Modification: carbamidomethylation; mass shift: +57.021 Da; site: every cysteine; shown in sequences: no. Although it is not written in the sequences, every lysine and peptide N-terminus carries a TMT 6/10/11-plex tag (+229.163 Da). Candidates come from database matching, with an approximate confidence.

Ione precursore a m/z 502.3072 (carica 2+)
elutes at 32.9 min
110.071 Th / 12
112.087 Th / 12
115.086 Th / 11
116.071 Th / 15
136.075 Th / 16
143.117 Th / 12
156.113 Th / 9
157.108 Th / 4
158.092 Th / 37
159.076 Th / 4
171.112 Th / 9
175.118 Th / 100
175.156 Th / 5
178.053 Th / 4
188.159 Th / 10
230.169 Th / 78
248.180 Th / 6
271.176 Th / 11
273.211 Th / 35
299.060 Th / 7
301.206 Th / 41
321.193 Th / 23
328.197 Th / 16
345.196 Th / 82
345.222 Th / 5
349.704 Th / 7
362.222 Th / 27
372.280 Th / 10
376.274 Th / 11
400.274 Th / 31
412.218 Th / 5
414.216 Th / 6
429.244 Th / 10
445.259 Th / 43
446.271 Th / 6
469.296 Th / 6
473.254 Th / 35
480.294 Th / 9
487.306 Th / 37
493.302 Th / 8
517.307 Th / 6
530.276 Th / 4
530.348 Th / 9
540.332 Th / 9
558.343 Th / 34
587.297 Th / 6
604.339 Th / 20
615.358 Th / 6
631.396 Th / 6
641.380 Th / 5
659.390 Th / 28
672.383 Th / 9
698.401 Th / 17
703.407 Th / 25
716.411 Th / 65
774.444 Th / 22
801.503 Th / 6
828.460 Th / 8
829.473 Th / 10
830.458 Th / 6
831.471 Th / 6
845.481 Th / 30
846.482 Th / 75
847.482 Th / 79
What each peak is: y1 +R at 175.118 | y3 +GL at 345.222 | y4 +T at 446.271 | y5 +A at 517.307 | y6 +S at 604.339 | y7 +V at 703.407 | b1 +A at 301.206 | b2 +V at 400.274 | b3 +S at 487.306 | b4 +A at 558.343 | b5 +T at 659.390 | b6 +G at 716.411 | y1-H2O at 157.108 | y1-NH3 at 158.092 | y2-NH3 at 271.176 | y3-NH3 at 328.197 | y4-NH3 at 429.244 | b3-H2O at 469.296 | b4-H2O at 540.332 | b5-H2O at 641.380 | b6-H2O at 698.401 | a1 at 273.211 | a2 at 372.280 | a4 at 530.348 | a5 at 631.396 | parent-H2O(2+) at 493.302 | int. GL-CO at 143.117 | int. SA at 159.076 | int. GL at 171.112 | imm. R-NH3 at 112.087 | tag ion at 230.169
Top candidate: AVSATGLR
Chance of being right: 99%
Modifications: only the fixed ones
Elemental formula: C40[13C]4H79N12[15N]O13
Error: -2.6 ppm
Intensity explained: 53%
Neutral mass: 1002.600 Da
Residues whose order the peaks leave open: none

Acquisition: Digested with trypsin.